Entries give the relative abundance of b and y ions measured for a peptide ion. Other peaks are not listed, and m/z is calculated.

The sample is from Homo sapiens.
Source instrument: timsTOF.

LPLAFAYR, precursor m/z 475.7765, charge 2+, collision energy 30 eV
211.144 = 0.331 = b2
338.182 = 0.063 = y2
395.265 = 0.078 = b4
409.219 = 0.223 = y3
556.288 = 0.383 = y4
627.325 = 0.485 = y5
740.409 = 1.000 = y6
837.462 = 0.744 = y7

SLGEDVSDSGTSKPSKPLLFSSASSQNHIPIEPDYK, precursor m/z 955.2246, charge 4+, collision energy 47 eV
258.145 = 0.589 = b3
310.176 = 0.383 = y2
502.214 = 0.553 = b5
522.256 = 0.482 = y4
688.315 = 0.496 = b7
724.331 = 1.000 = b15 2+
861.435 = 0.695 = y7
1017.002 = 0.525 = y18 2+
1073.544 = 0.454 = y19 2+
1122.071 = 0.298 = y20 2+
1575.750 = 0.085 = b16

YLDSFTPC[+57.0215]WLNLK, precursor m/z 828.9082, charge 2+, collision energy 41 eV
260.197 = 0.856 = y2
392.182 = 0.615 = b3
479.214 = 1.000 = b4
487.324 = 0.240 = y4
626.282 = 0.490 = b5
673.403 = 0.625 = y5
727.330 = 0.711 = b6
930.487 = 0.942 = y7
1031.534 = 0.433 = y8
1178.603 = 0.385 = y9
1265.635 = 0.231 = y10
1380.662 = 0.221 = y11

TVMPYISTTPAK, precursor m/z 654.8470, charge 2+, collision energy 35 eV
315.203 = 0.340 = y3
416.250 = 0.577 = y4
429.217 = 0.442 = b4
517.298 = 1.000 = y5
604.330 = 0.654 = y6
717.414 = 0.622 = y7
880.477 = 0.167 = y8
977.530 = 0.269 = y9
1108.571 = 0.564 = y10

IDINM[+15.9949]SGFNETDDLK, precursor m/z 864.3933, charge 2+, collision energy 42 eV
456.245 = 0.835 = b4
591.298 = 0.808 = y5
603.281 = 0.932 = b5
690.313 = 0.616 = b6
720.341 = 0.986 = y6
834.384 = 0.808 = y7
1038.474 = 1.000 = y9
1125.506 = 0.288 = y10

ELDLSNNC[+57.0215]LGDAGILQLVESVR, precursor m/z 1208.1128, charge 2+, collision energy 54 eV
358.161 = 0.392 = b3
361.219 = 0.287 = y3
471.245 = 1.000 = b4
490.262 = 0.727 = y4
558.277 = 0.539 = b5
589.330 = 0.657 = y5
672.320 = 0.280 = b6
702.414 = 0.657 = y6
786.363 = 0.608 = b7
830.473 = 0.161 = y7
943.557 = 0.615 = y8
946.393 = 0.161 = b8
1056.641 = 0.476 = y9
1059.478 = 0.301 = b9
1113.663 = 0.392 = y10
1184.700 = 0.420 = y11
1231.526 = 0.329 = b11
1302.563 = 0.378 = b12
1356.748 = 0.077 = y13
1469.832 = 0.490 = y14

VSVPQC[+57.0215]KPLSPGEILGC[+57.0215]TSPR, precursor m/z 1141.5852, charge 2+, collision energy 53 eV
511.287 = 0.085 = b5
620.282 = 0.727 = y5
677.304 = 0.434 = y6
799.413 = 0.962 = b7
1096.582 = 1.000 = b10
1186.589 = 0.604 = y11

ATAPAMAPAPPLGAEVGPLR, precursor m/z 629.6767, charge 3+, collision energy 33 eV
244.129 = 1.000 = b3
637.367 = 0.669 = y13 2+
670.388 = 0.839 = y6
822.451 = 0.532 = y17 2+
857.969 = 0.726 = y18 2+
908.493 = 0.976 = y19 2+